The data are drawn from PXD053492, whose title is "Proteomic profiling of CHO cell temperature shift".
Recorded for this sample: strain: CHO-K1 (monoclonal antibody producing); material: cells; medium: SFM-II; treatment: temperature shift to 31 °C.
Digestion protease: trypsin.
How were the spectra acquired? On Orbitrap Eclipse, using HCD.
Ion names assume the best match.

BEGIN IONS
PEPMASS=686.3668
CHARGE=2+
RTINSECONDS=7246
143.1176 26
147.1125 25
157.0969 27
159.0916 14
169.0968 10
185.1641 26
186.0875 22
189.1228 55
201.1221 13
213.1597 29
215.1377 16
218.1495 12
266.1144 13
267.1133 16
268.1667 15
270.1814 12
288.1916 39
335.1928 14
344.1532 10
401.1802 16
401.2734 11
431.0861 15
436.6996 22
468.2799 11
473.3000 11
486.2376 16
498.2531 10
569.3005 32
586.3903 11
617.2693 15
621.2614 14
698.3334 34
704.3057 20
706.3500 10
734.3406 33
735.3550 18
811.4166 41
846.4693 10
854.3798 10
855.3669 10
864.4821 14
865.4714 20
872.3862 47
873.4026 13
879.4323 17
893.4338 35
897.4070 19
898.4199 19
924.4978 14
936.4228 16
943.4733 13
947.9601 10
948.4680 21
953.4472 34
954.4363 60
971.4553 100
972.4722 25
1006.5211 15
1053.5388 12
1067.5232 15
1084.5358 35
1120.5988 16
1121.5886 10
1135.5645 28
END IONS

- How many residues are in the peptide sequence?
  14 amino acid residues.

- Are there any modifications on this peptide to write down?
  Yes, this peptide has carbamidomethylation on C5.

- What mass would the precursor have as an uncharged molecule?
  1370.719 Da, obtained as 2 × (m/z − 1.00728).

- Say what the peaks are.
  y2 +GL = 189.1228, y3 +V = 288.1916, y4 +I = 401.2734, b2 +NA = 186.0875, b4 +GT = 344.1532, b6 +C(+57.02)L = 617.2693, b7 +S = 704.3057, b9 +PA = 872.3862, b10 +V = 971.4553, b11 +I = 1084.5358, y3-H2O = 270.1814, b9-H2O = 854.3798, b9-NH3 = 855.3669, b10-H2O = 953.4472, b10-NH3 = 954.4363, b11-NH3 = 1067.5232, internal PAV = 268.1667

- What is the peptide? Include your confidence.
  #1 NAGTC(+57.02)LSPAVIVGL | very strong, 99%

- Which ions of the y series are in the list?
  y2, y3 and y4.

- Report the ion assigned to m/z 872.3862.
  m/z: 872.3862 | Ion: b9 | Description: the first 9 residues (NAGTCLSPA), charge 1+

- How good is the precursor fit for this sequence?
  Compared with the calculated m/z (686.3687), the error amounts to -2.7 ppm.